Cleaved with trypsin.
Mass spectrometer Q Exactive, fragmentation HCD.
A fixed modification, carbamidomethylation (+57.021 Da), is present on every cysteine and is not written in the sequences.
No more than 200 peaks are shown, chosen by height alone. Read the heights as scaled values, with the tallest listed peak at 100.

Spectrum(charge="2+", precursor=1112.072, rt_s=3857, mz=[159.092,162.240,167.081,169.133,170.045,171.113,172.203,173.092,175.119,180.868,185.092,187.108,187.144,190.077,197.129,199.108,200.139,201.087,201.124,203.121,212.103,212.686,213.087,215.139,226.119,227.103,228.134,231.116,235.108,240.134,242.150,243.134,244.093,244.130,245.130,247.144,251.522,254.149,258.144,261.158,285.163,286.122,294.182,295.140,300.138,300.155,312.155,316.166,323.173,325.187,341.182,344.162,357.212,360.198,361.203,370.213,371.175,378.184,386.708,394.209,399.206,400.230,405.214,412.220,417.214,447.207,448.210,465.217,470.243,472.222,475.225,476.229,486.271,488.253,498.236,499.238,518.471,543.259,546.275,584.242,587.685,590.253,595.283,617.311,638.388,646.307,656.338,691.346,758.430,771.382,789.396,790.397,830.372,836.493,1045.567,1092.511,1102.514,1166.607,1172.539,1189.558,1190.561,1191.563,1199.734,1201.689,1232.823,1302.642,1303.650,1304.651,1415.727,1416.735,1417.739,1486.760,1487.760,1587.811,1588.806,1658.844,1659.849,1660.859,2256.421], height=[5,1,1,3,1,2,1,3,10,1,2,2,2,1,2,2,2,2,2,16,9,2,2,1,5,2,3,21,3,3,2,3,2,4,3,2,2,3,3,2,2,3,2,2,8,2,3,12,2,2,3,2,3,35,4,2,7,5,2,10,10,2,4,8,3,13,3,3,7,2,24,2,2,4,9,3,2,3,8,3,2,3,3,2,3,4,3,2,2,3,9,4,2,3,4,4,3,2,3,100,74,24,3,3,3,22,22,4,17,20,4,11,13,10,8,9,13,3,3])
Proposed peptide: MVFSVATALIPFLQNDDANR as its M+1 isotope [high, 90%]
Modifications: none
Chemical formula: C99H156N26O30S
Share of listed intensity explained: 72%
Order not fixed by the main ion series: M1-V2, F12-N15, A18-N19
Fragment assignments: y1 +R 175.119, y3 +AN 360.198, y4 +D 475.225, y5 +D 590.253, y9 1092.511, y10 +P 1189.558, y10^2 595.283, y11 +I 1302.642, y12 +L 1415.727, y13 +A 1486.760, y14 +T 1587.811, y15 +A 1658.844, b2 +MV 231.116, b3 +F 378.184, b4 +S 465.217, y10-17 1172.539, b4-18 447.207, b5-18 546.275, b6-18 617.311, b8-18 789.396, a2 203.121, int. VA 171.113, int. AT 173.092, int. SV 187.108, int. ATA-18 226.119, int. FS 235.108, int. SVA-18 240.134, int. LQ 242.150, int. ATA 244.130, int. PF 245.130, int. VF 247.144, int. SVA 258.144, int. FL 261.158, int. ATAL 357.212, int. FSVA 405.214, int. PFLQ 486.271, y3 M+1 361.203, b4-18 M+1 448.210, y4 M+1 476.229, b8-18 M+1 790.397, y10 M+1 1190.561, y10 M+2 1191.563, y11 M+1 1303.650, y11 M+2 1304.651, y12 M+1 1416.735, y12 M+2 1417.739, y13 M+1 1487.760, y14 M+1 1588.806, y15 M+1 1659.849, y15 M+2 1660.859